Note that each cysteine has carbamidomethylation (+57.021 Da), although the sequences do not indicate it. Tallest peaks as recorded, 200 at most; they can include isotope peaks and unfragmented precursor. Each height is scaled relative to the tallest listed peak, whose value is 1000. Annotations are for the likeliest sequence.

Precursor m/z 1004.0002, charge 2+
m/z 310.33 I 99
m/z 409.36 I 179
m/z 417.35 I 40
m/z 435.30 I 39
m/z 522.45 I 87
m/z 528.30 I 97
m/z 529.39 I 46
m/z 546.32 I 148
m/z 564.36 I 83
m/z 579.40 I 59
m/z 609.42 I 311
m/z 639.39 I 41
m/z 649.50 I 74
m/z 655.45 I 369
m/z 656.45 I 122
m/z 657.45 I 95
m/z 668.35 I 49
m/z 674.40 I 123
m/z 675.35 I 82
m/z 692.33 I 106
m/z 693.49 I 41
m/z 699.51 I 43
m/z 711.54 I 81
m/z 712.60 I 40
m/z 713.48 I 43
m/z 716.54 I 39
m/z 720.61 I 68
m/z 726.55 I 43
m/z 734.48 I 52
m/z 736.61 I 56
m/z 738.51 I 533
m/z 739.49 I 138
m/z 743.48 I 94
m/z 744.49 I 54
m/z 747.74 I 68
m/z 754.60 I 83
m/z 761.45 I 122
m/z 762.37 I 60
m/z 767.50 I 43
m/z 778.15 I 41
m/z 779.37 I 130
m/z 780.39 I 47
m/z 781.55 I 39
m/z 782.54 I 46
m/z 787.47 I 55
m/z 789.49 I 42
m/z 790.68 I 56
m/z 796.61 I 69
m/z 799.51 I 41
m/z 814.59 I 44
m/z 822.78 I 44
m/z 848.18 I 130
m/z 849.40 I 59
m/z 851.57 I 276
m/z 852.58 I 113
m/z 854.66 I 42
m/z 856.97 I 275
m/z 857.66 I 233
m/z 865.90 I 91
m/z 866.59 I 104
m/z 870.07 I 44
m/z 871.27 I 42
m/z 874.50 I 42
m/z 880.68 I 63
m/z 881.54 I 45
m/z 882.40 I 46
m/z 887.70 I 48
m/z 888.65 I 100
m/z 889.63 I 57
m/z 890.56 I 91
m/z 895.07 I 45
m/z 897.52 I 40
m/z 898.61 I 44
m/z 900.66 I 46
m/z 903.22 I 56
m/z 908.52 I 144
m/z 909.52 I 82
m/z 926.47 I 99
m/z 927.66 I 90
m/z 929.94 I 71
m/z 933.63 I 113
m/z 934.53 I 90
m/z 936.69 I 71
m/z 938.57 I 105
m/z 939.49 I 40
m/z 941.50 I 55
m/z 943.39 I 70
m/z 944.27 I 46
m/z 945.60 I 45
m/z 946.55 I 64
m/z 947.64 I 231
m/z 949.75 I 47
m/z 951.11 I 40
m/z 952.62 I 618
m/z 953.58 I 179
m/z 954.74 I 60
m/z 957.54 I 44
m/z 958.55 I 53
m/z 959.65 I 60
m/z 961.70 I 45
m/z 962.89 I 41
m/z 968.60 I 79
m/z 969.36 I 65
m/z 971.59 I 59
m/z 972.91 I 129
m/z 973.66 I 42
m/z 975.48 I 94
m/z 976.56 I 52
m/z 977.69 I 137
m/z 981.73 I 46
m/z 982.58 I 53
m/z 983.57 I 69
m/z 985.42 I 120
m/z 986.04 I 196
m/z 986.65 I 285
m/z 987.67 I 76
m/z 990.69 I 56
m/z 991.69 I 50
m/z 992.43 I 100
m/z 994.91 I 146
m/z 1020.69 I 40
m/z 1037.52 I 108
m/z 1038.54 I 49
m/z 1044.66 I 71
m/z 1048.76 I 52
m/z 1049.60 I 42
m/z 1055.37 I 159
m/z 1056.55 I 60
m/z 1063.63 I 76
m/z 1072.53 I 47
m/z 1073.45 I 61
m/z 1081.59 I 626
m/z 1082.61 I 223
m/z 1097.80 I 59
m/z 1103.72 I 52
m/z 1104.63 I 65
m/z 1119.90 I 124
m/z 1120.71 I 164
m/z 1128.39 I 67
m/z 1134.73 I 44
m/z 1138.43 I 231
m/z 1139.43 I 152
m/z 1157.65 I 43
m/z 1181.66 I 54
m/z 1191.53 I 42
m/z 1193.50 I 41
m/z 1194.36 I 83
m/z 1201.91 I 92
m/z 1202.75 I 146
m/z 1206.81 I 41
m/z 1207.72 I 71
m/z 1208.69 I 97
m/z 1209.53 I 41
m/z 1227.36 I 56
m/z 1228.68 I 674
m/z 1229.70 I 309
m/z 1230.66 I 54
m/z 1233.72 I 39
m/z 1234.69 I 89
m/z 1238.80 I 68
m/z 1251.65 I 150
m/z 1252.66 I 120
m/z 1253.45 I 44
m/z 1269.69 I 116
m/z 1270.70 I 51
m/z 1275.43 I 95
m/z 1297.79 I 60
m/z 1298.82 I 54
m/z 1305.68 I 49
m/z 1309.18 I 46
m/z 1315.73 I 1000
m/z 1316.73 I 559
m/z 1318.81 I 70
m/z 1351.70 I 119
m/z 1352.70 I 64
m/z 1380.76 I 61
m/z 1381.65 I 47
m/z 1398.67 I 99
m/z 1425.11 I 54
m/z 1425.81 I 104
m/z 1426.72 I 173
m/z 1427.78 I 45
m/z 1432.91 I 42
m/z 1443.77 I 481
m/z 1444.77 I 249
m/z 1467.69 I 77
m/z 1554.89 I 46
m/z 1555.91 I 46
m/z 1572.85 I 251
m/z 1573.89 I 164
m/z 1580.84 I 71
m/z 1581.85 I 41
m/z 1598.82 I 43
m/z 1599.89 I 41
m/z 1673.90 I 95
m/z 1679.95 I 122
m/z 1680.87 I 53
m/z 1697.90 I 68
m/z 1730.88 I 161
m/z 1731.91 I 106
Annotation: y2 +YK = 310.33, y3 +V = 409.36, y4 +L = 522.45, y5 +S = 609.42, y6 +E = 738.51, y7 +I = 851.57, y8 +T = 952.62, y9 +E = 1081.59, y10 +F = 1228.68, y11 +S = 1315.73, y12 +Q = 1443.77, y13 +E = 1572.85, y14 +T = 1673.90, y15 +G = 1730.88, y16++ +Y = 947.64, b4 = 435.30, b5 +E = 564.36, b6 +Q = 692.33, b7 +S = 779.37, b8 +F = 926.47, b11 +ETI = 1269.69, b12 +E = 1398.67, b14 +SL = 1598.82, b15 +V = 1697.90, y9-H2O = 1063.63, y11-H2O = 1297.79, y12-H2O = 1425.81, y12-NH3 = 1426.72, y13-H2O = 1554.89, b4-H2O = 417.35, b5-H2O = 546.32, b6-H2O = 674.40, b7-H2O = 761.45, b8-H2O = 908.52, b9-H2O = 1037.52, b11-H2O = 1251.65, b12-H2O = 1380.76, b13-H2O = 1467.69, b14-H2O = 1580.84, b15-H2O = 1679.95, b6 isotope = 693.49, y6 isotope = 739.49, b7 isotope = 780.39, y7 isotope = 852.58, b8-H2O isotope = 909.52, y8 isotope = 953.58, y9 isotope = 1082.61, y10 isotope = 1229.70, b11 isotope = 1270.70, y11-H2O isotope = 1298.82, y11 isotope = 1316.73, y12-NH3 isotope = 1427.78, y12 isotope = 1444.77, y13 isotope = 1573.89, b14 isotope = 1599.89, y15 isotope = 1731.91
Ranking:
1. LYGTEQSFETIESLVYK: secure, 99%
Calculated monoisotopic mass: 2005.9884 Da | Matched intensity: 49% | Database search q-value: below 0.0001 | Precursor neutral mass: 2005.986 Da | Order taken from the database: Y16-K17

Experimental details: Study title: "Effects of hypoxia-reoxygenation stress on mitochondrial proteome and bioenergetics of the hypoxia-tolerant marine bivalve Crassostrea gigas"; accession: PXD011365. Organism: Magallana gigas. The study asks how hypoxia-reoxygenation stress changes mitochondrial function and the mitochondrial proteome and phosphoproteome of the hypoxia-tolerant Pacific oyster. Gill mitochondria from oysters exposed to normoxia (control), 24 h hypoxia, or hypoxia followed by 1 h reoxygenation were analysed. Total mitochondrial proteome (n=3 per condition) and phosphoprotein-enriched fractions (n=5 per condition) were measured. Conditions of this sample: material: gill mitochondria; extract: phosphoprotein-enriched mitochondrial proteins. Proteins were subjected to digestion with trypsin. Low-resolution MS/MS; allow 0.5 m/z on fragment masses.